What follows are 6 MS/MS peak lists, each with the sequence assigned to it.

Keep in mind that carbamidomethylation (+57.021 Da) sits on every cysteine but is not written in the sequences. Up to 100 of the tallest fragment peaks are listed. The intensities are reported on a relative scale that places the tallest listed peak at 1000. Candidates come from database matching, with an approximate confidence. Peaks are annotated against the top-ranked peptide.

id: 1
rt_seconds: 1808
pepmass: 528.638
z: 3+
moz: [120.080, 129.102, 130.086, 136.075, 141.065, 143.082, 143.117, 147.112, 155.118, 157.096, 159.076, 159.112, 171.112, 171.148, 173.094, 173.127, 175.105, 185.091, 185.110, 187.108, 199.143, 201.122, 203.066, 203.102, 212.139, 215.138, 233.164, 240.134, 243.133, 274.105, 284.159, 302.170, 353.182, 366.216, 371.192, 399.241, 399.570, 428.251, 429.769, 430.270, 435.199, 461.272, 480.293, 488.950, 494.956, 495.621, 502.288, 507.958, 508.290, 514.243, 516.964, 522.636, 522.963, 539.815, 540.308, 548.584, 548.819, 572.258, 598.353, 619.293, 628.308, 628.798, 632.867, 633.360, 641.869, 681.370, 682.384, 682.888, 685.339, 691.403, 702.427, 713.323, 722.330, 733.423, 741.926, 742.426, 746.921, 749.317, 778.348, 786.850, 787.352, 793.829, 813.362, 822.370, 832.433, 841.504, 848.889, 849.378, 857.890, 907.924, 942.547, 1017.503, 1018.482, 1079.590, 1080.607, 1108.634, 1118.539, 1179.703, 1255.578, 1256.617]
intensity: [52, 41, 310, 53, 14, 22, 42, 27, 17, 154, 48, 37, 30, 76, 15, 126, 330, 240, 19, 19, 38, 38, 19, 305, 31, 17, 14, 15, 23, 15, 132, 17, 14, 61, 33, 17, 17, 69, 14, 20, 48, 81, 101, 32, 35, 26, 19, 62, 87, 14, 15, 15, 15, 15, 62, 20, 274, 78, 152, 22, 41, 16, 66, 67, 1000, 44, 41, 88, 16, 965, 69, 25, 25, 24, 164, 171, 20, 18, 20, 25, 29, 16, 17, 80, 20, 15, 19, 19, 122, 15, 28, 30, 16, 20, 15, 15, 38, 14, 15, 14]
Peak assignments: 120.080 (immonium F), 143.117 (int(VA-CO)), 159.112 (int(VS-CO)), 171.112 (int(VA)), 173.127 (int(TV-CO)), 175.105 (a2), 185.091 (b2-H2O), 187.108 (int(VS)), 201.122 (int(TV)), 203.102 (b2), 284.159 (b3-H2O), 302.170 (b3), 371.192 (b4-H2O), 428.251 (y11 3+), 429.769 (y7 2+), 461.272 (y12 3+), 480.293 (y8 2+), 494.956 (y13 3+), 522.636 (prec-H2O 3+), 522.963 (prec-NH3 3+), 539.815 (y9-H2O 2+), 540.308 (y9-NH3 2+), 548.819 (y9 2+), 598.353 (y10 2+), 632.867 (y11-H2O 2+), 633.360 (y11-NH3 2+), 641.869 (y11 2+), 682.888 (y12-NH3 2+), 691.403 (y12 2+), 702.427 (y6), 741.926 (y13 2+), 742.426 (y13 2+ isotope), 841.504 (y7-NH3), 942.547 (y8-NH3)
Proposed peptide: TTVSVHTRPVAFIR - secure, 99%

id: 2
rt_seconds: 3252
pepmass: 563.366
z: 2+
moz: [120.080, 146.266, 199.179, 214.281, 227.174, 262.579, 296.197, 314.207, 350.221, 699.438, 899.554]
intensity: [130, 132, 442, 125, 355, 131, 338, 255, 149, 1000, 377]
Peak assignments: 199.179 (a2), 227.174 (b2), 296.197 (b3-H2O), 314.207 (b3), 350.221 (y7 2+), 699.438 (y7), 899.554 (y9)
Proposed peptide: LLSIPGTLLAK - probable, 90%

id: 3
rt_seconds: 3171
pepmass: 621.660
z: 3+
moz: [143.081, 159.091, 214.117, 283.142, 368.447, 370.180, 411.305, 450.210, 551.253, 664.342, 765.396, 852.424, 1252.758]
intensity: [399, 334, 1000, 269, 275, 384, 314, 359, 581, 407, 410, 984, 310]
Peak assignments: 143.081 (b2), 214.117 (b3), 450.210 (y4), 551.253 (y5), 664.342 (y6), 765.396 (y7), 852.424 (y8)
Proposed peptide: AAAAPTISQSISTLTSGMR - probable, 90%

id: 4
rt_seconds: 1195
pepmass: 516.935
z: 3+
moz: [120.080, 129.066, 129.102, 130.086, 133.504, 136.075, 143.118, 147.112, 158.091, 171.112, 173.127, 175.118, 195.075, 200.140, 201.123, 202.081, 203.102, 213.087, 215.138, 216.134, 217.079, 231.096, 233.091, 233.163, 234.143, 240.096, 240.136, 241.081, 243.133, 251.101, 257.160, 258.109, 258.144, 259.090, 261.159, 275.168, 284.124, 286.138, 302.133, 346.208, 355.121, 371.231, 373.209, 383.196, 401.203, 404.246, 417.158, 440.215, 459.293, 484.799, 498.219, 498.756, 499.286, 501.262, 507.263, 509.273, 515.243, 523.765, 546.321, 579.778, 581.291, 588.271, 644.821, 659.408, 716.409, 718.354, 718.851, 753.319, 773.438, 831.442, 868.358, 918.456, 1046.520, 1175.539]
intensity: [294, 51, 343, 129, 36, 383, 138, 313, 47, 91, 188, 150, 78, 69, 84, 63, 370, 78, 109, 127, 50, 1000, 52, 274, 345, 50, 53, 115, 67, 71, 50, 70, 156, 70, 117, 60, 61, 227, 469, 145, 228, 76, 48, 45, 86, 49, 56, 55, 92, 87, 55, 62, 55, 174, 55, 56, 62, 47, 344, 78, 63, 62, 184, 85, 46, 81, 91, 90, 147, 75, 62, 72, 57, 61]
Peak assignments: 120.080 (immonium F), 129.102 (y1-H2O), 130.086 (y1-NH3), 147.112 (y1), 233.163 (a2), 258.144 (y2-H2O), 261.159 (b2), 501.262 (y4), 515.243 (y9-NH3 2+), 523.765 (y9 2+), 579.778 (y10-NH3 2+), 588.271 (y10 2+), 644.821 (y11 2+), 718.354 (y12 2+), 718.851 (y12 2+ isotope), 918.456 (y8), 1046.520 (y9), 1175.539 (y10)
Proposed peptide: IFIEQSDSKPQEK - secure, 98%

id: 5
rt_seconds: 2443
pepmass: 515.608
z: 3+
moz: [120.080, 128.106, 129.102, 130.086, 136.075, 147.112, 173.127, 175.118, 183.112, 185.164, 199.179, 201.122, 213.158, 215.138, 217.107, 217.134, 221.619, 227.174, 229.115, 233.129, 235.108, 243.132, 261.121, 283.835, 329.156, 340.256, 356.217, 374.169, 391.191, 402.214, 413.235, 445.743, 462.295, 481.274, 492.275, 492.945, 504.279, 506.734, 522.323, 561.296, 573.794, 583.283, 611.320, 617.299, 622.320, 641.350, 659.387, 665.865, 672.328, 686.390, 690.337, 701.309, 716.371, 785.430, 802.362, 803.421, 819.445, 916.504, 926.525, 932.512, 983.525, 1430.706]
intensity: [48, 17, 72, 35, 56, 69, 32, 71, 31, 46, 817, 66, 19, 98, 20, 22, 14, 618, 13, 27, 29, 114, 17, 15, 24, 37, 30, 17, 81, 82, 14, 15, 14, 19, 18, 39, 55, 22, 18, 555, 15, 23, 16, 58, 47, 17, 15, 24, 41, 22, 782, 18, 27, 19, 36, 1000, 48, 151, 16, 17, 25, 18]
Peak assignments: 120.080 (immonium F), 129.102 (y1-H2O), 130.086 (y1-NH3), 136.075 (immonium Y), 147.112 (y1), 173.127 (a2), 183.112 (b2-H2O), 201.122 (b2), 492.275 (y9 2+), 573.794 (y10 2+), 617.299 (y5), 622.320 (y11 2+), 716.371 (b7), 926.525 (y8), 983.525 (y9)
Proposed peptide: VTTPYGPIVGFEHK - probable, 90%

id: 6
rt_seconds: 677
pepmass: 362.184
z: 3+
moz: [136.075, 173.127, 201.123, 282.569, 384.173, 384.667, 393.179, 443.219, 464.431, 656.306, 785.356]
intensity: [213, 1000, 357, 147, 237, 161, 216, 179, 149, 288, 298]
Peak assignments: 173.127 (a2), 201.123 (b2), 384.173 (y6-H2O 2+), 384.667 (y6-NH3 2+), 393.179 (y6 2+), 656.306 (y5), 785.356 (y6)
Proposed peptide: SLVEENHTR - probable, 90%

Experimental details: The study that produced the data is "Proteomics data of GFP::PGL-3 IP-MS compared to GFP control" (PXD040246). Organism: Caenorhabditis elegans. Immunoprecipitation-mass spectrometry was used to identify protein components of PGL granules in heat-stressed Caenorhabditis elegans embryos. GFP::PGL-3 was pulled down with GFP-Trap beads from extracts of embryos grown at 26 °C and compared with a GFP-only control pull-down. The digest was prepared with trypsin. Mass spectrometer Orbitrap Exploris 480, fragmentation HCD.